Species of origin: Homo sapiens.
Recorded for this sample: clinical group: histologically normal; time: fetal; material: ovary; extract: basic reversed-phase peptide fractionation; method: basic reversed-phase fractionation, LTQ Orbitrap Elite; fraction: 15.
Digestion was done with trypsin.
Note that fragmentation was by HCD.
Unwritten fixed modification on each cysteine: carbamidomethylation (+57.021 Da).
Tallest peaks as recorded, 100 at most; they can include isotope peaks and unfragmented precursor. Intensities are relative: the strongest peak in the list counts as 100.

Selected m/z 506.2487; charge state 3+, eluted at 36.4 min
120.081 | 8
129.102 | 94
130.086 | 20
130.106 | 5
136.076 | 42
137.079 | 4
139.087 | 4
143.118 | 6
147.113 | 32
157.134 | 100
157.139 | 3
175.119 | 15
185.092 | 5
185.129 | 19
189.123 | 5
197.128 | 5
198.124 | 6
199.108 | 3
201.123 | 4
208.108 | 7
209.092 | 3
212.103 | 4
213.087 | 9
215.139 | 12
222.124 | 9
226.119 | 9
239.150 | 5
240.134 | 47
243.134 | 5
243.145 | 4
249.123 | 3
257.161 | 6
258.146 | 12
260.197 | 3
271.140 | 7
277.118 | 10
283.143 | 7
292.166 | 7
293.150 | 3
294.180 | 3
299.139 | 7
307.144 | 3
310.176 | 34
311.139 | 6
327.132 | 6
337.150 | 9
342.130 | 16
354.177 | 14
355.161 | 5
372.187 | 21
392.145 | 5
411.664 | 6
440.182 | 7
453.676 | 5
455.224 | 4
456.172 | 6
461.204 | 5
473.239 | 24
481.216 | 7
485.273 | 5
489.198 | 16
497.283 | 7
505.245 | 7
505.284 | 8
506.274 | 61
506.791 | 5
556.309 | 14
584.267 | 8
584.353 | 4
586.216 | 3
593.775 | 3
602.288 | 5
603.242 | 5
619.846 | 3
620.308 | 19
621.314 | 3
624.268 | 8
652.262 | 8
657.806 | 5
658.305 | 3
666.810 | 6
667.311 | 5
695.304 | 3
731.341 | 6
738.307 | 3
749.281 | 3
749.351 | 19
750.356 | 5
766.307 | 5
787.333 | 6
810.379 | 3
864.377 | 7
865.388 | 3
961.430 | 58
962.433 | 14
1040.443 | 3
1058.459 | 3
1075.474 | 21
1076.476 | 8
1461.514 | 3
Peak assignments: 157.134 a2, 129.102 y1-H2O, 961.430 y7, 240.134 internal EK-H2O, 136.076 immonium Y, 310.176 y2, 147.113 y1, 473.239 y3, 372.187 internal EKN, 1075.474 y8, 130.086 y1-NH3, 620.308 y4, 749.351 y5, 185.129 b2, 342.130 internal PDE, 489.198 internal PDEF, 556.309 b5, 354.177 internal EKN-H2O, 962.433 y7 13C, 258.146 internal EK, 215.139 internal LE-CO, 277.118 internal EF, 213.087 internal PD, 652.262 internal PDEFY, 120.081 immonium F, 1076.476 y8 13C, 299.139 internal YY-CO, 864.377 y6, 481.216 y7(2+), 440.182 internal EFY, 292.166 y2-H2O, 283.143 internal FY-CO, 731.341 y5-H2O, 327.132 internal YY, 311.139 internal FY, 456.172 internal NPDE, 666.810 y10(2+), 667.311 y10(2+) 13C, 750.356 y5 13C, 485.273 internal LEKN, 657.806 y10-H2O(2+), 130.106 y1-H2O 13C, 603.242 internal EFYY, 602.288 y9(2+), 243.134 internal LE, 185.092 internal PD-CO, 392.145 internal DEF, 212.103 internal NP, 455.224 internal KNPD, 137.079 immonium Y 13C, 243.145 internal KN, 658.305 y10-H2O(2+) 13C, 865.388 y6 13C, 293.150 y2-NH3, 621.314 y4 13C, 249.123 internal EF-CO, 593.775 y9-NH3(2+)
Possible identities:
1. ALEKNPDEFYYK 99%
Mods: none
Share of listed intensity explained: 75%
Bond coverage: 10 of 11
Measured neutral mass: 1515.724 Da
Stretches of unproven order: A1-L2